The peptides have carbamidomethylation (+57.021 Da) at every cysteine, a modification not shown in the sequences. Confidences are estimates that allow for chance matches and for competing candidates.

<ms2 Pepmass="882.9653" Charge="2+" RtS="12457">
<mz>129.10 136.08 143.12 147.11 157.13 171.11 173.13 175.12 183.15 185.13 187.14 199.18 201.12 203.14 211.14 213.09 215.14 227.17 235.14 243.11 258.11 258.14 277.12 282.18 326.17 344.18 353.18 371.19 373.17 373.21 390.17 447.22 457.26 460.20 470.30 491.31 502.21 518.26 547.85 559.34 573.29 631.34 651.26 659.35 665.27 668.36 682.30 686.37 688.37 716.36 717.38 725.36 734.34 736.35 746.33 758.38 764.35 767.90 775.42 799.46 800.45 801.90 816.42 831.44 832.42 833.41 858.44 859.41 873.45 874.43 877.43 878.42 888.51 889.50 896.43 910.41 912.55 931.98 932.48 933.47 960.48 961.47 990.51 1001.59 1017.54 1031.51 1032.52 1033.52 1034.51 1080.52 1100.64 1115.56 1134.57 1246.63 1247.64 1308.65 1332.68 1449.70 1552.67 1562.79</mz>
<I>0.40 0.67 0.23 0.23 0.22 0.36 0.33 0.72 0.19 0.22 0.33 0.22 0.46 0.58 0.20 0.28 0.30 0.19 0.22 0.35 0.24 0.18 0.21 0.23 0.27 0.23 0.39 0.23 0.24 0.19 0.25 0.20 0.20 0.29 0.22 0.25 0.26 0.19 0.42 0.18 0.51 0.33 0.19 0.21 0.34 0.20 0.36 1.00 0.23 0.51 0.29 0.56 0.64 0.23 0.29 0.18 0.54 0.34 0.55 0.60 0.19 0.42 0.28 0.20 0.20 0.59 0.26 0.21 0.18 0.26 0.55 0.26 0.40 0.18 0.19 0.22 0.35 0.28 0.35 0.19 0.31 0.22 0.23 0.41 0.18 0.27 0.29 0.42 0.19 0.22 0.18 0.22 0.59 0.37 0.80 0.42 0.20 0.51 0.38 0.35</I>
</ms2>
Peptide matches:
1) LGSDEYVLLSEKDILA [99%]
Molecular formula: C79H129N17O28 | Share of listed intensity explained: 29% | Observed mass: 1763.916 Da | Specificity: one end was not made by the enzyme
Explained peaks:
* 203.14 = y2+
* 559.34 = y5+
* 775.42 = y7+
* 888.51 = y8+
* 1001.59 = y9+
* 1100.64 = y10+
* 171.11 = b2+
* 258.14 = b3+
* 373.17 = b4+
* 502.21 = b5+
* 665.27 = b6+
* 764.35 = b7+
* 877.43 = b8+
* 990.51 = b9+
* 1449.70 = b13+
* 725.36 = b13++
* 1562.79 = b14+
* 185.13 = y2-H2O+
* 758.38 = y7-NH3+
* 688.37 = y12-NH3++
* 746.33 = b7-H2O+
* 859.41 = b8-H2O+
* 143.12 = a2+
* 736.35 = a7+
* 460.20 = internal SEKD
* 470.30 = internal KDIL
* 136.08 = Y immonium

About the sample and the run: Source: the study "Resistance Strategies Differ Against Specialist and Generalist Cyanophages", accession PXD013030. Sample conditions: organism: Synechococcus; treatment: cyanophage infection. Peptides were generated by digestion with trypsin. Instrument: Q Exactive; fragmentation: HCD.